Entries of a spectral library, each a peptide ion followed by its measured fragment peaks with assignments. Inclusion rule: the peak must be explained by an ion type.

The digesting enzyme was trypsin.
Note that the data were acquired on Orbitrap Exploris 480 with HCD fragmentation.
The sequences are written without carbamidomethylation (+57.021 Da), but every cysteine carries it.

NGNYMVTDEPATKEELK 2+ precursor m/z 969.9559
129.102|15 (y1-H2O)
136.075|6 (immonium Y)
147.113|10 (y1)
172.071|15 (b2)
258.119|9 (a3)
260.196|10 (y2)
286.114|33 (b3)
421.183|13 (a4)
432.151|9 (b4-NH3)
449.177|41 (b4)
518.284|7 (y4)
563.190|20 (b5-NH3)
580.219|16 (b5)
646.373|10 (y5)
662.257|15 (b6-NH3)
679.287|13 (b6)
745.875|7 (y13(2+))
827.402|11 (y14(2+))
884.426|8 (y15(2+))
912.935|7 (y16(2+))
915.512|54 (y8)
1026.536|11 (y9-H2O)
1044.556|27 (y9)
1159.583|30 (y10)
1242.618|7 (y11-H2O)
1260.630|100 (y11)
1359.698|54 (y12)
1490.740|44 (y13)
Certainty: 99%